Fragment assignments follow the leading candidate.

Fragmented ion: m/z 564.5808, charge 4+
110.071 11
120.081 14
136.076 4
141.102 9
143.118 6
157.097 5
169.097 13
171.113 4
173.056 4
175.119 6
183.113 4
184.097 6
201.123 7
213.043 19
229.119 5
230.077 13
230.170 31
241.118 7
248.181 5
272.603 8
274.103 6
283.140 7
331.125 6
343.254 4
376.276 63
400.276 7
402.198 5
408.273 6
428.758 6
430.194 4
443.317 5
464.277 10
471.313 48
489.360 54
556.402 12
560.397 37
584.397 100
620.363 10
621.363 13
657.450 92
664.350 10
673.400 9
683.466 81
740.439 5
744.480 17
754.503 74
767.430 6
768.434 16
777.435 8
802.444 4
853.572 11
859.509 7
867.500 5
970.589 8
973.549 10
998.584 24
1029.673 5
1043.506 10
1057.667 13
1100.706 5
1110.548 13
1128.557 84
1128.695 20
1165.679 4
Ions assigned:
141.102 int(PA-CO)
143.118 int(VA-CO)
157.097 int(GV)
169.097 int(PA)
171.113 int(VA)
173.056 int(GD)
183.113 int(VT-H2O)
201.123 int(VT)
230.077 int(ND)
230.170 tag ion
274.103 int(TGD)
331.125 int(TGDG)
343.254 b1+
376.276 y1+
400.276 b2+
443.317 a3+
471.313 b3+
489.360 y2+
556.402 a4+
560.397 y3+
584.397 b4+
657.450 y4+
683.466 b5+
744.480 y5+
754.503 b6+
853.572 b7+
859.509 y6+
973.549 y7+
1165.679 b11-H2O+
Proposed peptide: [TMT6plex]-LGAIVAVTGDGVNDSPALK[TMT6plex] (secure, 99%)
Elemental formula: C94[13C]8H173N23[15N]2O31
Monoisotopic mass: 2254.2938 Da
Mass error: +0.1 ppm
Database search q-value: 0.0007
Measured neutral mass: 2254.294 Da

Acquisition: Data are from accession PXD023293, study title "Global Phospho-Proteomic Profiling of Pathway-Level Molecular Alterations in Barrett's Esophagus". Organism of origin: Homo sapiens. Conditions of this sample: material: esophageal biopsy; multiplexed: Barrett's esophagus, paired adjacent normal and non-Barrett's control biopsies. enzyme=trypsin. The peptides were measured on Q Exactive HF-X. Multiply charged fragments may be listed at their singly charged m/z, since the data were charge-deconvoluted.